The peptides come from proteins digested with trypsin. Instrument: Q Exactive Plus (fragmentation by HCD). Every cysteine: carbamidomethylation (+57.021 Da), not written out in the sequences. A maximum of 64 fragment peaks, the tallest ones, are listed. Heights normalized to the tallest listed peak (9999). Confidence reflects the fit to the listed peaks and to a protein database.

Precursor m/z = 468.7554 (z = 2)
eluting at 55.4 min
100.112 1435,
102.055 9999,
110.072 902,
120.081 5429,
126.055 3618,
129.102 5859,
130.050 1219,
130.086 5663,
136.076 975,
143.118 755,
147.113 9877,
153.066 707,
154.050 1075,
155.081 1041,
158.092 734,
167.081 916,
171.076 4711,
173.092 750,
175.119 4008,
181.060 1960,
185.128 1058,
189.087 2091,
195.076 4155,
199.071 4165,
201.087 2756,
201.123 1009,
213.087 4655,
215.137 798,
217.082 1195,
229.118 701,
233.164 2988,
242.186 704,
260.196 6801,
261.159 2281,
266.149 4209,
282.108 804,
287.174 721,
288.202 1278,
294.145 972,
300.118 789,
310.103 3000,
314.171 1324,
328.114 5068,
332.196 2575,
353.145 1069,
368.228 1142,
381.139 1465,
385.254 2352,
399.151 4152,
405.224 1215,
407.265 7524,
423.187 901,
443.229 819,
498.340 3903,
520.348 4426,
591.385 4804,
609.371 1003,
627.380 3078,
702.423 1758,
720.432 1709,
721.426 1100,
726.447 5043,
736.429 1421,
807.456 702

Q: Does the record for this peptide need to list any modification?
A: No, none to report.

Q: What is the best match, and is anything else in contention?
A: ESEALFLK [99%]

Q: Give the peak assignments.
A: 102.055 [a1] | 147.113 [y1] | 407.265 [y3] | 260.196 [y2] | 129.102 [y1-H2O] | 130.086 [y1-NH3] | 120.081 [Imm-F] | 328.114 [b3-H2O] | 591.385 [y5] | 520.348 [y4] | 199.071 [b2-H2O] | 399.151 [b4-H2O] | 233.164 [internal LF-CO] | 201.087 [internal EA] | 332.196 [internal ALF] | 261.159 [internal LF] | 189.087 [a2] | 702.423 [y6-H2O] | 720.432 [y6] | 314.171 [internal EAL] | 217.082 [b2] | 185.128 [internal AL] | 173.092 [internal EA-CO] | 242.186 [y2-H2O] | 807.456 [y7]

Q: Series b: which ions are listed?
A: b2.

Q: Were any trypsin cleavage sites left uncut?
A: No, none.

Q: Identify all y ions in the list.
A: y1, y2, y3, y4, y5, y6 and y7.

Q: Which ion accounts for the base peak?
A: That peak, m/z 102.055, is a1: the first residue (E), charge 1+, minus CO.